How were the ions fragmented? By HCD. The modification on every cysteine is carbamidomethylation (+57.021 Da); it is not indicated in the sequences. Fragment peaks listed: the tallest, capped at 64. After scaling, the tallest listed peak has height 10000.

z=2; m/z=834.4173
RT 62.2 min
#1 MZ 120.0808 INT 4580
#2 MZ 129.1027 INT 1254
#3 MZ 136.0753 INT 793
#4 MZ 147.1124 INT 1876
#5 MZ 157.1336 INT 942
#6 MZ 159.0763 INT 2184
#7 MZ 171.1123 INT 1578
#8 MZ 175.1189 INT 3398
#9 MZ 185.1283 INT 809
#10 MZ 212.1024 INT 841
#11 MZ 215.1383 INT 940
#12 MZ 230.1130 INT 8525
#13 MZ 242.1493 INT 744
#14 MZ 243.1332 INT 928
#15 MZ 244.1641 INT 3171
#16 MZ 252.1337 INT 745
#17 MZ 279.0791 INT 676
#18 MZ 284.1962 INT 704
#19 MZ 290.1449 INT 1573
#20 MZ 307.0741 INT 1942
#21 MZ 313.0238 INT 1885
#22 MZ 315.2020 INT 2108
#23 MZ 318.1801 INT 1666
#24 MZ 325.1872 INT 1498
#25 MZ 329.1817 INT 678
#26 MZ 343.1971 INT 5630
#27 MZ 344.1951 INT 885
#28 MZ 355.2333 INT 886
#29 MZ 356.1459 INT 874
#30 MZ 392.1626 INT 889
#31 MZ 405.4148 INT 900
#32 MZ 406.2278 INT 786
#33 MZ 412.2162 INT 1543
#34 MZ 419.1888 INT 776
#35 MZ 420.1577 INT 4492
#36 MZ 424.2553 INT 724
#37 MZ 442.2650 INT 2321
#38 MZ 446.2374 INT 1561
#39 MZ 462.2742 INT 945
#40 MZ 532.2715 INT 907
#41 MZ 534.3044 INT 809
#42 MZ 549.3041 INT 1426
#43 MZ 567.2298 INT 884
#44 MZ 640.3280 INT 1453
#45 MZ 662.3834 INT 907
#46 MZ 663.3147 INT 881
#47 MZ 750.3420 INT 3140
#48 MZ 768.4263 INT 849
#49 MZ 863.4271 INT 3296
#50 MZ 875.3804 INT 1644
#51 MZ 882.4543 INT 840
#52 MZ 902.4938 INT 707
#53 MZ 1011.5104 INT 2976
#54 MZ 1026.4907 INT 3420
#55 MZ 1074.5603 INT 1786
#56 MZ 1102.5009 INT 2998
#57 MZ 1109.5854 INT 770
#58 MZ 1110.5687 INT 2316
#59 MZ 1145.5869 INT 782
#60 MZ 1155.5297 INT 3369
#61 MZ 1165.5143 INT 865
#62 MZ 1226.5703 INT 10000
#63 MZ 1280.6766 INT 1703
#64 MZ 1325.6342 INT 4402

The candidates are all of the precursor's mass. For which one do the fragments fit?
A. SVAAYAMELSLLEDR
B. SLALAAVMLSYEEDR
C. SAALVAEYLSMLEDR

C - SAALVAEYLSMLEDR. Match counts for b and y ions: 5 for A, 3 for B and 15 for C.

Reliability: near certain
Peak annotations: 1226.5703 y10, 230.1130 b3, 343.1971 b4, 1325.6342 y11, 1026.4907 y8, 175.1189 y1, 1155.5297 y9, 863.4271 y7, 750.3420 y6, 442.2650 b5, 159.0763 b2, 315.2020 a4, 171.1123 internal VA, 290.1449 y2, 325.1872 b4-18, 157.1336 internal AL-28, 215.1383 internal LE-28, 243.1332 internal LE, 532.2715 y4, 355.2333 internal AALV, 663.3147 y5, 212.1024 b3-18, 185.1283 internal AL, 136.0753 imm Y, 419.1888 y3, 424.2553 b5-18, 284.1962 internal ALV